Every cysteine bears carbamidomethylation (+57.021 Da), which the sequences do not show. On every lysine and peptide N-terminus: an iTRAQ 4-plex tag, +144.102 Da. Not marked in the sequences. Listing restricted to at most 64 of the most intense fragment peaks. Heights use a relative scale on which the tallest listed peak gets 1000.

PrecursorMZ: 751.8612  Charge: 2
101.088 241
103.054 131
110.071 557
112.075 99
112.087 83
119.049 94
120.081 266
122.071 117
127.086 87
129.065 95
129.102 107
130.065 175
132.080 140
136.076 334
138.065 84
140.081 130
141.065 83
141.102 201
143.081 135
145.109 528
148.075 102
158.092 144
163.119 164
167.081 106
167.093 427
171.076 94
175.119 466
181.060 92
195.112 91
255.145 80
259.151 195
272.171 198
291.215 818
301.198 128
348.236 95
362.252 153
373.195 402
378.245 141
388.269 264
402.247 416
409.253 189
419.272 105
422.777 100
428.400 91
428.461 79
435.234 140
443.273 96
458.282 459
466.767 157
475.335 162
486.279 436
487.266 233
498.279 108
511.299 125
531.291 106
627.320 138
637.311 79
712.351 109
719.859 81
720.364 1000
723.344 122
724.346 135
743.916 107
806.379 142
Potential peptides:
  NNIFM[Oxidation]SNSYPR	0.99
Formula: C62[13C]3H99N18[15N]O20S
Monoisotopic mass: 1501.7105 Da
Intensity explained: 32%
Bond coverage: 7 of 10
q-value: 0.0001
From protein: Myeloperoxidase (MPO, P05164)
Position in protein: 715-725
Neutral mass: 1501.708 Da
Interpreted peaks: imm. R-NH3 (112.087); imm. F (120.081); imm. Y (136.076); intact tag (145.109); y1-NH3 (158.092); y1 (175.119); y2-NH3 (255.145); b1 (259.151); y2 (272.171); b2 (373.195); y3 (435.234); a3 (458.282); b3 (486.279); precursor-CH4SO++ (719.859); y6 (723.344); y7-CH4SO (806.379)

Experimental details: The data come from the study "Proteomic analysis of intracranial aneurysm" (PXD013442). The sample was sourced from Homo sapiens. Conditions of this sample: material: brain vessel tissue; groups in itraq mix: control and three intracranial aneurysm subgroups (pooled). Digestion of the proteins employed trypsin. The measurements used LTQ Orbitrap as the mass spectrometer and HCD for fragmentation.